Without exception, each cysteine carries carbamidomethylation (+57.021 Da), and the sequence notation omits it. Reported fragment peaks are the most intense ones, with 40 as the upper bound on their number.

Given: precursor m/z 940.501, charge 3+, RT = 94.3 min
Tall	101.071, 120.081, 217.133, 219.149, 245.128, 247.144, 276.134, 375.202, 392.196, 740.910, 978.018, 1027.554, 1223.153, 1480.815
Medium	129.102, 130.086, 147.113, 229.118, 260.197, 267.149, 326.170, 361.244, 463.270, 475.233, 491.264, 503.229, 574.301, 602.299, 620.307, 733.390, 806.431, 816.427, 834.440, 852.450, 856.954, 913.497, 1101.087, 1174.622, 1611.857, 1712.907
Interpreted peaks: y1 +K 147.113, y2 +L 260.197, y3 +T 361.244, y13 1480.815, y13^2 740.910, y14 +M 1611.857, y14^2 806.431, y15 +T 1712.907, y15^2 856.954, y16^2 +L 913.497, y17^2 +E 978.018, y18^2 +V 1027.554, y19^2 +F 1101.087, y20^2 +F 1174.622, y21^2 +P 1223.153, b2 +VF 247.144, b3 +Q 375.202, y1-H2O 129.102, y1-NH3 130.086, b5-NH3 602.299, a2 219.149, PF-CO internal 217.133, VE internal 229.118, PF internal 245.128, FQ internal 276.134, PFF internal 392.196, PFFV internal 491.264, PFFVE internal 620.307, PFFVEL internal 733.390, imm. Q 101.071, imm. F 120.081
Rank 1: VFQPFFVELTMPYSVIRGEAFTLK 0.99
PTMs: none
Formula: C136H203N29O34S
Matched intensity: 89%
Cleavages seen: 13 of 23
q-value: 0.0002
Protein: Alpha-2-macroglobulin (A2M, Q7SIH1)
Organism: Bos taurus
Residues the ladder does not order: V1-F2, P12-F21

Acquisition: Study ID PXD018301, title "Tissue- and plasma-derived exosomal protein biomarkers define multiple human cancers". Species listed for the study: Homo sapiens and Mus musculus. Experimental condition: strain: 4T1 (breast cancer cell line); material: exosomes from cell culture supernatant; extract: sequential ultracentrifugation, tryptic digest. Digestion of the proteins employed trypsin. The data were collected using HCD fragmentation.